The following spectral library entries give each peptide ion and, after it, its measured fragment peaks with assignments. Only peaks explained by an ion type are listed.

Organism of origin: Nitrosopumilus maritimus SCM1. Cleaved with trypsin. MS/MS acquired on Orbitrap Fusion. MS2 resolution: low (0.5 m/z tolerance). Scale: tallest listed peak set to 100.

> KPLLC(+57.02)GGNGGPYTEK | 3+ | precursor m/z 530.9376
mass 129.2, abundance 53, id y1-H2O
mass 147.1, abundance 17, id y1
mass 226.2, abundance 23, id b2
mass 276.1, abundance 26, id y2
mass 319.2, abundance 87, id y5^2
mass 321.3, abundance 33, id b3-H2O
mass 339.3, abundance 38, id b3
mass 377.3, abundance 56, id y3
mass 378.2, abundance 15, id y3 M+1
mass 452.3, abundance 54, id b4
mass 453.4, abundance 18, id b4 M+1
mass 525.3, abundance 18, id p-H2O^3
mass 540.3, abundance 36, id y4
mass 612.3, abundance 18, id b5
mass 637.4, abundance 100, id y5
mass 638.4, abundance 29, id y5 M+1
mass 669.3, abundance 18, id b6
mass 694.4, abundance 23, id y6
mass 726.4, abundance 41, id b7
mass 727.4, abundance 21, id b7 M+1
mass 751.4, abundance 75, id y7
mass 752.4, abundance 31, id y7 M+1
mass 905.4, abundance 15, id y9-NH3
Confidence in the match: near certain, 99%

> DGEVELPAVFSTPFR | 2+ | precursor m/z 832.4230
mass 173.1, abundance 9, id b2
mass 274.1, abundance 3, id a3
mass 284.1, abundance 4, id b3-H2O
mass 302.1, abundance 20, id b3
mass 373.2, abundance 2, id a4
mass 383.2, abundance 3, id b4-H2O
mass 401.2, abundance 8, id b4
mass 419.3, abundance 5, id y3
mass 512.2, abundance 5, id b5-H2O
mass 520.3, abundance 4, id y4
mass 530.3, abundance 13, id b5
mass 607.4, abundance 3, id y5
mass 615.4, abundance 3, id a6
mass 643.4, abundance 7, id b6
mass 754.4, abundance 11, id y6
mass 755.4, abundance 3, id y6 M+1
mass 853.4, abundance 4, id y7
mass 924.6, abundance 3, id y8
mass 1004.6, abundance 2, id y9-NH3
mass 1021.6, abundance 100, id y9
mass 1022.6, abundance 36, id y9 M+1
mass 1134.7, abundance 18, id y10
mass 1135.7, abundance 8, id y10 M+1
mass 1263.8, abundance 17, id y11
mass 1264.7, abundance 10, id y11 M+1
mass 1362.8, abundance 3, id y12
Confidence in the match: near certain, 99%

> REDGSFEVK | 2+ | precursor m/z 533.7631
mass 120.1, abundance 10, id imm F
mass 129.1, abundance 25, id a1 or y1-H2O
mass 147.1, abundance 42, id y1
mass 228.2, abundance 2, id y2-H2O
mass 246.2, abundance 37, id y2
mass 286.2, abundance 3, id b2
mass 357.2, abundance 3, id y3-H2O
mass 375.2, abundance 2, id y3
mass 401.2, abundance 9, id b3
mass 458.3, abundance 2, id b4
mass 504.2, abundance 2, id y4-H2O
mass 524.8, abundance 4, id p-H2O^2
mass 527.2, abundance 2, id b5-H2O
mass 545.3, abundance 9, id b5
mass 546.2, abundance 2, id b5 M+1
mass 664.4, abundance 4, id a6
mass 666.4, abundance 4, id y6
mass 667.3, abundance 2, id y6 M+1
mass 692.3, abundance 26, id b6
mass 693.3, abundance 8, id b6 M+1
mass 793.4, abundance 17, id a7
mass 804.3, abundance 3, id b7-NH3
mass 821.4, abundance 100, id b7
mass 822.4, abundance 44, id b7 M+1
mass 892.4, abundance 12, id y8-H2O or a8
mass 920.5, abundance 26, id b8
mass 921.4, abundance 15, id b8 M+1
Confidence in the match: near certain, 99%

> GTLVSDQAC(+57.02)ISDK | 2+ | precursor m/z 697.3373
mass 129.0, abundance 10, id y1-H2O
mass 147.1, abundance 14, id y1
mass 159.0, abundance 6, id b2
mass 254.1, abundance 57, id b3-H2O
mass 272.2, abundance 12, id b3
mass 343.2, abundance 7, id a4
mass 349.2, abundance 15, id y3
mass 371.2, abundance 11, id b4
mass 462.3, abundance 8, id y4
mass 604.2, abundance 7, id y5-H2O
mass 622.3, abundance 22, id y5
mass 675.4, abundance 18, id y6-H2O
mass 688.4, abundance 14, id p-H2O^2
mass 693.4, abundance 14, id y6
mass 804.4, abundance 8, id y7-NH3
mass 821.4, abundance 9, id y7
mass 936.5, abundance 21, id y8
mass 937.4, abundance 8, id y8 M+1
mass 1005.5, abundance 9, id y9-H2O
mass 1023.5, abundance 100, id y9
mass 1024.5, abundance 51, id y9 M+1
mass 1122.6, abundance 33, id y10
mass 1123.6, abundance 11, id y10 M+1
Confidence in the match: near certain, 99%

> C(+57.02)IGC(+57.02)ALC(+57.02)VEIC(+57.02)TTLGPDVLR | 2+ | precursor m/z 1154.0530
mass 175.2, abundance 47, id y1
mass 246.0, abundance 62, id a2
mass 331.2, abundance 29, id b3
mass 387.2, abundance 36, id y3
mass 473.2, abundance 29, id b4-H2O
mass 656.3, abundance 100, id y6
mass 870.4, abundance 51, id y8
mass 934.5, abundance 32, id b8
mass 1131.5, abundance 64, id y10
mass 1132.6, abundance 41, id y10 M+1
mass 1244.6, abundance 55, id y11
mass 1245.6, abundance 40, id y11 M+1
mass 1373.7, abundance 91, id y12
mass 1374.7, abundance 47, id y12 M+1
mass 1472.7, abundance 87, id y13
mass 1632.7, abundance 53, id y14
mass 1633.8, abundance 49, id y14 M+1
mass 1745.9, abundance 41, id y15
Confidence in the match: near certain, 99%